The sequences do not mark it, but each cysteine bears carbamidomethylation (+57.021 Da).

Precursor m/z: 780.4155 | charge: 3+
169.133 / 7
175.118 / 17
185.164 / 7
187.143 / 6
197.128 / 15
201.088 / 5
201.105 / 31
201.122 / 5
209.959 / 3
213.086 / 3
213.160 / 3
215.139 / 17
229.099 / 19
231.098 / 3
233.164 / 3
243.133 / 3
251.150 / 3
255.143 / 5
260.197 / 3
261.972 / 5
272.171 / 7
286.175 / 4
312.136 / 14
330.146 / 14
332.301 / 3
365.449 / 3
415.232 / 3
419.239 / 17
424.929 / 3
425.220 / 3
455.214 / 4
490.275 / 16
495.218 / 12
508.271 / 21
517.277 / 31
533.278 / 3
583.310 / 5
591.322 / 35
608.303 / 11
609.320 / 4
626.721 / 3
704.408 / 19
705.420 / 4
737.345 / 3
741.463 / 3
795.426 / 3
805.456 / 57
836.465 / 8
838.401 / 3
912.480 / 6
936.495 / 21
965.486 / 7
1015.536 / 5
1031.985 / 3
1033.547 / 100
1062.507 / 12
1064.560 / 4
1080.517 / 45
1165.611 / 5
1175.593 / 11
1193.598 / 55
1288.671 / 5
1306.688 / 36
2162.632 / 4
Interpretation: EITELLHEDIIPMTLTAFPR
Assignment confidence: 99%
PTMs: none; Formula: C106H171N25O32S; Calculated mass: 2338.2243 Da; Precursor error: +0.2 ppm; Explained intensity: 82%; Backbone bonds with an ion: 13 of 19; From protein: Glutamate--cysteine ligase (TRIADDRAFT_27750, B3S219); Residues: 130-149; Precursor neutral mass: 2338.225 Da
Ion assignments:
169.133 / 7 ?
175.118 / 17 y1
185.164 / 7 ?
187.143 / 6 ?
197.128 / 15 ?
201.088 / 5 ?
201.105 / 31 int. PM-CO
201.122 / 5 ?
209.959 / 3 ?
213.086 / 3 int. TE-H2O
213.160 / 3 ?
215.139 / 17 a2
229.099 / 19 int. PM
231.098 / 3 int. TE
233.164 / 3 ?
243.133 / 3 b2
251.150 / 3 int. LH
255.143 / 5 y2-NH3
260.197 / 3 ?
261.972 / 5 ?
272.171 / 7 y2
286.175 / 4 int. LTA
312.136 / 14 int. PMT-H2O
330.146 / 14 int. PMT
332.301 / 3 ?
365.449 / 3 ?
415.232 / 3 ?
419.239 / 17 y3
424.929 / 3 ?
425.220 / 3 ?
455.214 / 4 b4-H2O
490.275 / 16 y4
495.218 / 12 int. LHED
508.271 / 21 y9-H2O²⁺
517.277 / 31 y9²⁺
533.278 / 3 ?
583.310 / 5 ?
591.322 / 35 y5
608.303 / 11 ?
609.320 / 4 ?
626.721 / 3 ?
704.408 / 19 y6
705.420 / 4 ?
737.345 / 3 ?
741.463 / 3 ?
795.426 / 3 ?
805.456 / 57 y7
836.465 / 8 ?
838.401 / 3 ?
912.480 / 6 ?
936.495 / 21 y8
965.486 / 7 b8
1015.536 / 5 y9-H2O
1031.985 / 3 ?
1033.547 / 100 y9
1062.507 / 12 b9-H2O
1064.560 / 4 ?
1080.517 / 45 b9
1165.611 / 5 a10
1175.593 / 11 b10-H2O
1193.598 / 55 b10
1288.671 / 5 b11-H2O
1306.688 / 36 b11
2162.632 / 4 ?

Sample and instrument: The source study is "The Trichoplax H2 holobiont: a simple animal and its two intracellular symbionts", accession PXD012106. organism=Trichoplax sp. H2. Sample details: material: whole animals. Digestion: trypsin. Fragment spectra were generated by HCD and measured on Q Exactive.